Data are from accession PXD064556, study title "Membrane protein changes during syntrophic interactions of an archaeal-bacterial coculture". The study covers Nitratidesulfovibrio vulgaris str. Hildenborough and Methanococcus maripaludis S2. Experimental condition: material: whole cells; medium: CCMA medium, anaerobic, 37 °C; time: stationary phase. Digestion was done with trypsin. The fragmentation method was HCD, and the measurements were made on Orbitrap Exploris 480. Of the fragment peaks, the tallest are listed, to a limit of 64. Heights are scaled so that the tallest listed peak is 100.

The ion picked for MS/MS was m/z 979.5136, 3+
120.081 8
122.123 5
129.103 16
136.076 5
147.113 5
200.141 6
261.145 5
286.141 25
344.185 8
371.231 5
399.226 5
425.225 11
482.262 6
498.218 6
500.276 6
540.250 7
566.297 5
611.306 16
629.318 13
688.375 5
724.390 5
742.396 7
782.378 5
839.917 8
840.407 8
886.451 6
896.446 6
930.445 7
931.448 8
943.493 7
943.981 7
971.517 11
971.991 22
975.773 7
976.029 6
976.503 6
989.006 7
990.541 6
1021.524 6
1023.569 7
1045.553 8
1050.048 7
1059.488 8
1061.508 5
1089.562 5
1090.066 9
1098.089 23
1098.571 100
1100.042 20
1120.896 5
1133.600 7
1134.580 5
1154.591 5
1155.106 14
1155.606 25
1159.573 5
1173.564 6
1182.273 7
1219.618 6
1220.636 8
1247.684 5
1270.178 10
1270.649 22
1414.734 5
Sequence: ADVLTELPGVGPSTADKLIEGGYLDFMK (0.90)
Modified residues: none
Chemical formula: C132H210N30O43S
Monoisotopic mass: 2935.4889 Da
Share of listed intensity explained: 31%
Backbone bonds with an ion: 10 of 27
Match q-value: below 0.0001
Species: Methanococcus maripaludis
Observed mass: 2935.519 Da
Fragment assignments: b3 (286.141); b6-18 (611.306); y1-18 (129.103); b6 (629.318); y3 (425.225); y21-17^2+i (1090.066); imm(F) (120.081); y9 (1059.488); y8+i (931.448); internal-LTE (344.185); y8 (930.445); b7 (742.396); y4 (540.250); b23-18^2 (1133.600); b5 (500.276); b5-18 (482.262); imm(Y) (136.076); b4 (399.226); y21-17^2 (1089.562); a4 (371.231); y1 (147.113); y22^2 (1154.591); b7-18 (724.390)